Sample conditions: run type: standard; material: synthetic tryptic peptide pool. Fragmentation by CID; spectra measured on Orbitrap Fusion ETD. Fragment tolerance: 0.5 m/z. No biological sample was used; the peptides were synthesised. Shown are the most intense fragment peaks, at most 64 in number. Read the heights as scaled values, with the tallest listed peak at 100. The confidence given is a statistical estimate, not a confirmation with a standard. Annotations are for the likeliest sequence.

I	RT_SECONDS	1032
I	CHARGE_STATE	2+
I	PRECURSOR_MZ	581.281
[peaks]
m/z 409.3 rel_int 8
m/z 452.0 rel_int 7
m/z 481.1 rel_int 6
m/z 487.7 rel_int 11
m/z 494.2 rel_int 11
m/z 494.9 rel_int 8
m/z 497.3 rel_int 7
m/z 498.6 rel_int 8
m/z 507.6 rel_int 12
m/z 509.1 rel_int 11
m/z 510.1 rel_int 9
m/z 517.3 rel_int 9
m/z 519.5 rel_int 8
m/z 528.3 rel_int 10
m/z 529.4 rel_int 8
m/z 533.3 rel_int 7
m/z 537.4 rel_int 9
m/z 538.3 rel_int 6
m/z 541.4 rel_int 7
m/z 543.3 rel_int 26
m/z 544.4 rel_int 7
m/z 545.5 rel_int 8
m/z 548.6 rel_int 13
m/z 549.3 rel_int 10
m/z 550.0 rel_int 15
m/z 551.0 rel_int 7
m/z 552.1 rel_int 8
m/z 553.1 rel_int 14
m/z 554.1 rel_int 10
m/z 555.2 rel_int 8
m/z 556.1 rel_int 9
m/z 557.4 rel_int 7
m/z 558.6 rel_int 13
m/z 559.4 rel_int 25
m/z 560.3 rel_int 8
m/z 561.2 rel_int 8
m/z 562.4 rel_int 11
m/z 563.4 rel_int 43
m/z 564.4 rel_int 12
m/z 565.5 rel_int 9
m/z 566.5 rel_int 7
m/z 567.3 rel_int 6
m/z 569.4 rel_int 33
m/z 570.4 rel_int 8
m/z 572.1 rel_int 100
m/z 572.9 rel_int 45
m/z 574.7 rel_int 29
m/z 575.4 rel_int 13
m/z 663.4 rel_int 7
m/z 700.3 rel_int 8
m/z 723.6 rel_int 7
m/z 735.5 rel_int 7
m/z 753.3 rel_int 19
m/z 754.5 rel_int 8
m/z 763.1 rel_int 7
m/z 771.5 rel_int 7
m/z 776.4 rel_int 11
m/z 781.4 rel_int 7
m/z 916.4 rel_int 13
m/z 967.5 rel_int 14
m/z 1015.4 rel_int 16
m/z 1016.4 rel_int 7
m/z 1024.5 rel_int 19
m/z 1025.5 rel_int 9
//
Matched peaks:
409.3: y3 +YVK
781.4: y7
967.5: y9 +GE
1024.5: y10 +G
753.3: b8
916.4: b9 +Y
1015.4: b10 +V
663.4: y6-NH3
572.1: precursor-H2O^2
754.5: b8+i
1016.4: b10+i
1025.5: y10+i
Proposed sequence: HGGETAAEYVK 0.99
Modifications: none
Chemical formula: C50H76N14O18
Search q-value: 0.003
Termini: one end was not made by the enzyme